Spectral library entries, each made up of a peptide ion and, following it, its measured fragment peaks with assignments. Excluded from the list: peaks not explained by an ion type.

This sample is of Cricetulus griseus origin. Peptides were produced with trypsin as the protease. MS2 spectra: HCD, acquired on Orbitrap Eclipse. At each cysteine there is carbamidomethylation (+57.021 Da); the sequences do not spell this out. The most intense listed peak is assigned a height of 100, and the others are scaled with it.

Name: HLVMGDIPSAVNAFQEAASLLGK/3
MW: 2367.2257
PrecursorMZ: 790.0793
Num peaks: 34
167.081 12 internal PS-18
185.092 9 internal PS
204.134 23 y2
238.118 15 internal PSA-18
251.149 17 b2
256.129 6 internal PSA
276.135 8 internal FQ
317.217 13 y3
350.219 9 b3
430.302 7 y4
466.734 9 b9-18^2
469.238 11 internal PSAVN
502.255 24 b10-18^2
511.257 8 b10^2
517.332 14 y5
540.278 10 internal PSAVNA
560.796 6 b11^2
588.372 11 y6
738.395 12 a7
766.389 100 b7
788.448 26 y8
899.483 10 y9-17
916.508 31 y9
932.461 8 b9-18
950.471 9 b9
1003.505 7 b10-18
1021.510 34 b10
1063.574 35 y10
1120.578 20 b11
1134.604 18 y11
1234.626 7 b12
1248.656 29 y12
1305.666 9 b13
1452.719 6 b14
Est. probability: 0.99